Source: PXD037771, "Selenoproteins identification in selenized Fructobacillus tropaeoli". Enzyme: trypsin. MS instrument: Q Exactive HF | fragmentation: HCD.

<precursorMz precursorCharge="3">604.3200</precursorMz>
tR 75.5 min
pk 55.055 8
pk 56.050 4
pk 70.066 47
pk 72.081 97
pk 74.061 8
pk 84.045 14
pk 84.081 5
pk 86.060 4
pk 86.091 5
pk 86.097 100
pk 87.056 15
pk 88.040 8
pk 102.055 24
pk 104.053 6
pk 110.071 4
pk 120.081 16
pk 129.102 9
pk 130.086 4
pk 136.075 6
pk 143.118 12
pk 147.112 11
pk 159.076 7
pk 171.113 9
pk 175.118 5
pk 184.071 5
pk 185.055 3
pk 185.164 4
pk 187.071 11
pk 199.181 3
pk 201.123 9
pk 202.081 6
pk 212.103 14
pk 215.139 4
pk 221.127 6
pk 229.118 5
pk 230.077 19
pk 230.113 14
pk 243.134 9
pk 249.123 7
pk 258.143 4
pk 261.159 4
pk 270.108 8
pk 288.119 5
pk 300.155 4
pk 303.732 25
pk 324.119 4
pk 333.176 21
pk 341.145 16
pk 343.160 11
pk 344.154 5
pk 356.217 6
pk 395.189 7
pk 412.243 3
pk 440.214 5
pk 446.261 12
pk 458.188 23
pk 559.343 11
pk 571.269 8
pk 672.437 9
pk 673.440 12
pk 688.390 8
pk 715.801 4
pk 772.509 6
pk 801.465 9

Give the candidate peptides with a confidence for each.
NDLDIPNEVLELIGEK
Assignment confidence: 0.99

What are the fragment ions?
imm. P 70.066 | imm. V 72.081 | y(1)²⁺ 74.061 | imm. E-H2O 84.045 | imm. K-NH3 84.081 | imm. L/I 86.097 | a(1) 87.056 | imm. D 88.040 | imm. E 102.055 | y(1)-H2O 129.102 | y(1)-NH3 130.086 | internal IG-CO 143.118 | y(1) 147.112 | internal GE-CO 159.076 | internal IG 171.113 | internal GE 187.071 | internal DL-CO 201.123 | a(2) 202.081 | internal PN 212.103 | internal LE-CO 215.139 | internal DL 229.118 | b(2) 230.077 | internal LE 243.134 | y(2)-H2O 258.143 | internal IGE 300.155 | y(3) 333.176 | internal PNE 341.145 | b(3) 343.160 | internal LEL 356.217 | internal DIPN 440.214 | y(4) 446.261 | b(4) 458.188 | y(5) 559.343 | b(5) 571.269 | y(6) 688.390 | y(7) 801.465

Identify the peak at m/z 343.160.
m/z 343.160 = b(3); the first 3 residues (NDL), charge 1+.